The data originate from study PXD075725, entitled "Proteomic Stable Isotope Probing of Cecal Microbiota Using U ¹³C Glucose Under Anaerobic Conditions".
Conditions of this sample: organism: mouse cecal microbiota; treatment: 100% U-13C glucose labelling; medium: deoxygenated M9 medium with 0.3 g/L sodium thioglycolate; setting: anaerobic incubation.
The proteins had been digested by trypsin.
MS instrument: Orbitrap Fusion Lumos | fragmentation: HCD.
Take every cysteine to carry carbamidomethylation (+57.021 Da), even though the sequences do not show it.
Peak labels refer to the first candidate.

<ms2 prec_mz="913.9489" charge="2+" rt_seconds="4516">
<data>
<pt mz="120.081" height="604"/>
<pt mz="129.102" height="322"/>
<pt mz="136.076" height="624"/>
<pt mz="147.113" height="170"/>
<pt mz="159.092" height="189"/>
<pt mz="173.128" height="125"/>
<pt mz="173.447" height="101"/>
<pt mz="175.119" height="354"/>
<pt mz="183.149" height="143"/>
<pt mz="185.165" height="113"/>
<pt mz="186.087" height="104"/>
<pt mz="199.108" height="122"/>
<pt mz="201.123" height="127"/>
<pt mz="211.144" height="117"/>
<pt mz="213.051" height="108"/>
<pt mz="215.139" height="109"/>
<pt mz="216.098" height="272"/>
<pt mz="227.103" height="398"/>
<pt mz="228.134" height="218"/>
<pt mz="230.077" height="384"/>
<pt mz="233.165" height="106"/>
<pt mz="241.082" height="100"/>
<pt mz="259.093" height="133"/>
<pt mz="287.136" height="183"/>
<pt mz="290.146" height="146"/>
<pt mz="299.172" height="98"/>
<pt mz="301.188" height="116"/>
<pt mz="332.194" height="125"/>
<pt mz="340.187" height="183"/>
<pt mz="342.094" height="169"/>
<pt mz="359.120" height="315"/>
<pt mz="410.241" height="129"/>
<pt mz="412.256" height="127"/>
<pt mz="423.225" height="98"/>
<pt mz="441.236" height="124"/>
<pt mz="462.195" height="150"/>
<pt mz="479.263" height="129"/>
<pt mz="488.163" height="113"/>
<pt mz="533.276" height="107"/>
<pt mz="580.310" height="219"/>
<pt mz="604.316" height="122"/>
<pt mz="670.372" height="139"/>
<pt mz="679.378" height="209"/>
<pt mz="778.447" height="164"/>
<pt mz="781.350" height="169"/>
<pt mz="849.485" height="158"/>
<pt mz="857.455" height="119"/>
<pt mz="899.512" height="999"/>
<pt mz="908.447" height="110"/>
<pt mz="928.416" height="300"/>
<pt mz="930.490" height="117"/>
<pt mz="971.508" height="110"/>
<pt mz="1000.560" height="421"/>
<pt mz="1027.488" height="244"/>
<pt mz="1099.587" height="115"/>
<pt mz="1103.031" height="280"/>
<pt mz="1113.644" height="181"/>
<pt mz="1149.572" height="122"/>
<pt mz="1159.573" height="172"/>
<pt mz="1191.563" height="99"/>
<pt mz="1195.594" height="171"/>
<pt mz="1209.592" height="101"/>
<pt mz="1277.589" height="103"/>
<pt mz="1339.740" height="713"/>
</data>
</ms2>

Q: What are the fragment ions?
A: 175.119: y1 +R, 899.512: y7, 1000.560: y8 +T, 1113.644: y9 +L, 1339.740: y11 +PE, 670.372: y11++, 230.077: b2 +DN, 359.120: b3 +E, 488.163: b4 +E, 213.051: b2-NH3, 342.094: b3-NH3, 340.187: internal PEL, 441.236: internal PELT, 159.092: imm W

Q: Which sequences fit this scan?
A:
#1 DNEEPELTPLSQWIR (confident)

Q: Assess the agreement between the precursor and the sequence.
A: From the calculated m/z, 913.9496, an error of -0.8 ppm follows.

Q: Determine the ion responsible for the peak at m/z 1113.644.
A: The m/z 1113.644 peak is y9, meaning the last 9 residues (LTPLSQWIR), charge 1+.